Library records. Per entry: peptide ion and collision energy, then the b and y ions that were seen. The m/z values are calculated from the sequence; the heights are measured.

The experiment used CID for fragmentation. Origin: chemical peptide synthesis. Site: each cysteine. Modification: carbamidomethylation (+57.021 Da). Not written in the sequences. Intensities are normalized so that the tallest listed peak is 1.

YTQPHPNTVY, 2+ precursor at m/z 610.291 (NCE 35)
182.081: 0.090 = y1
265.118: 0.100 = b2
281.150: 0.030 = y2
393.177: 0.070 = b3
470.220: 0.070 = b8^2+
478.235: 0.050 = y8^2+
519.754: 1.000 = b9^2+
528.759: 0.050 = y9^2+
593.293: 0.210 = y5
627.289: 0.140 = b5
730.352: 0.030 = y6
827.405: 0.410 = y7
838.384: 0.040 = b7
939.432: 0.100 = b8
955.463: 0.190 = y8
1038.500: 0.460 = b9
1056.511: 0.020 = y9

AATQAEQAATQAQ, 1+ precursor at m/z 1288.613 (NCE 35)
443.225: 0.034 = b5
447.220: 0.069 = y4
572.267: 0.172 = b6
700.326: 0.483 = b7
717.353: 0.517 = y7
771.363: 0.965 = b8
842.400: 1.000 = b9
846.395: 0.069 = y8
943.448: 0.379 = b10
1071.506: 0.586 = b11
1142.544: 0.828 = b12
1146.539: 0.138 = y11

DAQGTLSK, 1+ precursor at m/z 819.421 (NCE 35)
234.145: 0.020 = y2
315.130: 0.040 = b3
347.229: 0.170 = y3
372.151: 0.050 = b4
448.277: 0.090 = y4
473.199: 0.120 = b5
505.298: 0.360 = y5
586.283: 0.170 = b6
633.357: 0.180 = y6
673.315: 0.140 = b7
704.394: 1.000 = y7

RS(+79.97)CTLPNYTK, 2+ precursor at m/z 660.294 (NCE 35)
248.160: 0.100 = y2
311.663: 0.010 = y5^2+
324.107: 0.080 = b2
411.224: 0.090 = y3
484.137: 0.010 = b3
525.267: 0.040 = y4
536.718: 0.040 = b8^2+
582.244: 0.090 = y9^2+
585.185: 0.030 = b4
587.242: 0.040 = b9^2+
622.320: 1.000 = y5
698.269: 0.190 = b5
735.404: 0.080 = y6
795.322: 0.010 = b6
836.451: 0.040 = y7
909.365: 0.090 = b7
996.482: 0.100 = y8
1072.428: 0.110 = b8
1163.480: 0.020 = y9
1173.476: 0.040 = b9

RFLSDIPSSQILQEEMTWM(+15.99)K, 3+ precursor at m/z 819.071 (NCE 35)
240.617: 0.010 = y3^2+
291.141: 0.010 = y4^2+
294.148: 0.150 = y2
304.177: 0.060 = b2
356.661: 0.030 = y5^2+
415.232: 0.030 = b7^2+
417.261: 0.050 = b3
421.183: 0.020 = y6^2+
458.748: 0.010 = b8^2+
480.228: 0.560 = y3
485.704: 0.050 = y7^2+
502.264: 0.050 = b9^2+
504.293: 0.030 = b4
549.733: 0.110 = y8^2+
566.293: 0.170 = b10^2+
581.275: 0.930 = y4
606.275: 0.180 = y9^2+
619.320: 0.140 = b5
622.835: 0.670 = b11^2+
662.817: 0.170 = y10^2+
679.377: 0.380 = b12^2+
712.316: 0.370 = y5
726.847: 0.090 = y11^2+
732.404: 0.780 = b6
743.407: 0.320 = b13^2+
770.363: 0.100 = y12^2+
807.928: 0.590 = b14^2+
813.879: 0.030 = y13^2+
829.457: 0.040 = b7
841.358: 0.370 = y6
862.405: 0.320 = y14^2+
872.449: 0.600 = b15^2+
916.489: 0.090 = b8
918.947: 0.100 = y15^2+
937.969: 0.950 = b16^2+
970.401: 0.460 = y7
976.461: 0.040 = y16^2+
988.493: 1.000 = b17^2+
1003.521: 0.080 = b9
1019.977: 0.040 = y17^2+
1076.519: 0.070 = y18^2+
1081.533: 0.450 = b18^2+
1098.459: 0.700 = y8
1131.579: 0.240 = b10
1150.053: 0.010 = y19^2+
1155.051: 0.870 = b19^2+
1211.543: 0.290 = y9
1244.663: 0.190 = b11
1324.628: 0.060 = y10
1357.747: 0.080 = b12
1485.806: 0.010 = b13

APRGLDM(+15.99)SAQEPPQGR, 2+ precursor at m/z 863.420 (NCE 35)
554.305: 1.000 = y5
610.331: 0.944 = b6
616.272: 0.056 = y11^2+
747.854: 0.167 = b14^2+
779.376: 0.222 = y14^2+
1116.510: 0.500 = y10
1172.536: 0.722 = b11

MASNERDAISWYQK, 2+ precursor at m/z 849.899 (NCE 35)
275.171: 0.100 = y2
404.160: 0.020 = b4
438.235: 0.310 = y3
494.729: 0.010 = b9^2+
533.202: 0.030 = b5
538.245: 0.010 = b10^2+
583.801: 0.020 = y9^2+
624.314: 0.220 = y4
631.285: 0.030 = b11^2+
648.323: 0.030 = y10^2+
689.304: 0.090 = b6
705.344: 0.040 = y11^2+
711.346: 0.720 = y5
712.817: 0.270 = b12^2+
748.860: 0.230 = y12^2+
776.846: 0.040 = b13^2+
784.379: 0.040 = y13^2+
804.331: 0.480 = b7
824.430: 0.130 = y6
875.368: 0.130 = b8
895.467: 0.300 = y7
988.452: 1.000 = b9
1010.494: 0.070 = y8
1075.484: 0.410 = b10
1166.595: 0.130 = y9
1261.563: 0.590 = b11
1295.638: 0.050 = y10
1409.681: 0.010 = y11
1424.626: 0.560 = b12
1496.713: 0.020 = y12
1552.685: 0.210 = b13